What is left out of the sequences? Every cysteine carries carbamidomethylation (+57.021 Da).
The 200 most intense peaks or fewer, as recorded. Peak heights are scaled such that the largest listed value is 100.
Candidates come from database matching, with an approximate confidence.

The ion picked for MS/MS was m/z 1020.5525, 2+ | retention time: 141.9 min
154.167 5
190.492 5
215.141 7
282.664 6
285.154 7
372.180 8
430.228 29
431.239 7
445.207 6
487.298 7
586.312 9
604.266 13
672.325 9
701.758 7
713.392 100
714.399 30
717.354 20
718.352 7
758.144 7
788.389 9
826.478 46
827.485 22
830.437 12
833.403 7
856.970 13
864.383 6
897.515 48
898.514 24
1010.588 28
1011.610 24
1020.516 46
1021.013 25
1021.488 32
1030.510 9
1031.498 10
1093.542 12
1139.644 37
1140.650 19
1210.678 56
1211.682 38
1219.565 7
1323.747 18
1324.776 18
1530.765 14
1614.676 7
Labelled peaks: 487.298 is y4, 713.392 is y6, 826.478 is y7, 897.515 is y8, 1010.588 is y9, 1139.644 is y10, 1210.678 is y11, 1323.747 is y12, 604.266 is b5, 717.354 is b6, 830.437 is b7, 1030.510 is b9, 215.141 is internal TL, 714.399 is y6 isotope, 718.352 is b6 isotope, 827.485 is y7 isotope, 898.514 is y8 isotope, 1140.650 is y10 isotope, 1211.682 is y11 isotope
Matches:
  MTLEELLAEIALPEAQLR, near certain, 99%
PTMs: none
Elemental formula: C90H154N22O29S
Cleavages seen: 9 of 17
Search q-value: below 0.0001
Protein: Zinc finger CCCH type, antiviral 1 (Zc3hav1, G3HH79)
Position in protein: 21-38
Species: Cricetulus griseus
Order not shown by the fragments: M1-E5, P13-E14, A15-R18

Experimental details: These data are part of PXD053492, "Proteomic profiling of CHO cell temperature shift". Origin (species): Cricetulus griseus. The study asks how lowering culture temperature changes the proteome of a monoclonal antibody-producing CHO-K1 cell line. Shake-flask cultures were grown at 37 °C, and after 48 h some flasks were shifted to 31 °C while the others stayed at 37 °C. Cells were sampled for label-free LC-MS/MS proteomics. The sample: strain: CHO-K1 (monoclonal antibody producing); material: cells; medium: SFM-II; treatment: temperature shift to 31 °C. Peptides were generated by digestion with trypsin. Instrument used: Orbitrap Eclipse. Fragmentation used: HCD.